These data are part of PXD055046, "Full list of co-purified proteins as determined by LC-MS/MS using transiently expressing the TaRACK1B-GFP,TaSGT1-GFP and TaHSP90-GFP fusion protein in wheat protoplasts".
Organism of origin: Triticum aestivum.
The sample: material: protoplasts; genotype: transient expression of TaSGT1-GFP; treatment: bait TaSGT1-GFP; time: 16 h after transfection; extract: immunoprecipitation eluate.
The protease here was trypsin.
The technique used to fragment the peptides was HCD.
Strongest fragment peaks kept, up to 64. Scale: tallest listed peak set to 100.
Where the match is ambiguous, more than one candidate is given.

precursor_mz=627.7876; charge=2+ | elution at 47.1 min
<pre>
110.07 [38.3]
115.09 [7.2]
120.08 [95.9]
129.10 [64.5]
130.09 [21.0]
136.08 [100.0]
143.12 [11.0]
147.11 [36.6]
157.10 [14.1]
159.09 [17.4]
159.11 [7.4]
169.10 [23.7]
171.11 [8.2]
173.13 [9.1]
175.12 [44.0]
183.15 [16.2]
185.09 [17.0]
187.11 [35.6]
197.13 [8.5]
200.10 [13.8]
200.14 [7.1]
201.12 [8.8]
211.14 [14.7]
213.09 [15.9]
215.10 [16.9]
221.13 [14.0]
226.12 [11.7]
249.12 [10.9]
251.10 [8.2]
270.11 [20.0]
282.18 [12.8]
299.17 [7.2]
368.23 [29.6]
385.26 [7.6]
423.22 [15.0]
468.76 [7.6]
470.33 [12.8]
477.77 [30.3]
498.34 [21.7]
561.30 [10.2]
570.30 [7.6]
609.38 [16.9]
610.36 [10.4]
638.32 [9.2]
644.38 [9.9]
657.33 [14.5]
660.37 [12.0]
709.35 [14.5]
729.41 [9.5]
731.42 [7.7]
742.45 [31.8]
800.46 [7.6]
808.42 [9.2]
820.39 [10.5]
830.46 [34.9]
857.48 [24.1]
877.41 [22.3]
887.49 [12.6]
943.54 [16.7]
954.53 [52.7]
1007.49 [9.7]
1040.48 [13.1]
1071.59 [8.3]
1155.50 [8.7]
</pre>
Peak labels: 147.11 is y1, 423.22 is y3, 570.30 is y4, 657.33 is y5, 820.39 is y6, 877.41 is y7, 1040.48 is y8, 1155.50 is y9, 215.10 is b2, 129.10 is y1-18, 130.09 is y1-17, 187.11 is a2, 120.08 is imm. F, 136.08 is imm. Y
Proposed sequence: VDYGYSFFEK (prob. 99%)
PTMs: none
Mass error: +0.2 ppm
Bond coverage: 8 of 9
Observed mass: 1253.561 Da